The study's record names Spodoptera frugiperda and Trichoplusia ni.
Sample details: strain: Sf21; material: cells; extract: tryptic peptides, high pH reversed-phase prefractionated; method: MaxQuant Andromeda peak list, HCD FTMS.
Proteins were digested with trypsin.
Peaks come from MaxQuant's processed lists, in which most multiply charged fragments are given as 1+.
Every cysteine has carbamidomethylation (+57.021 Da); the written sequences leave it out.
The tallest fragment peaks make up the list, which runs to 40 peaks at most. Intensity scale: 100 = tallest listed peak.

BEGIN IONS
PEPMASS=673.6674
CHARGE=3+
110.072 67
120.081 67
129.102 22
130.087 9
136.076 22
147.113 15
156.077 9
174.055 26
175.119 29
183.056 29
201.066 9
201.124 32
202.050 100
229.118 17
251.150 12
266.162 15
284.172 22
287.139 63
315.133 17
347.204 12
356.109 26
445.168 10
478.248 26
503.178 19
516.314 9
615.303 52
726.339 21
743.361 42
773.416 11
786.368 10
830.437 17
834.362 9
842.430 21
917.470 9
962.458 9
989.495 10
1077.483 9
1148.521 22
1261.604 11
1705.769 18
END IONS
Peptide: DLLHLSHGN(+0.98)NSGGAEVLER
Estimated probability: 40%
Alternative assignments: DLLHLSHGNN(+0.98)SGGAEVLER - 40%
Interpreted peaks (best match):
- imm. H, 110.07
- y1, 175.12
- a2, 201.12
- b2, 229.12
- int GGAE, 315.13
- y4, 516.31
- y7, 773.42
- y8, 830.44
- y9, 917.47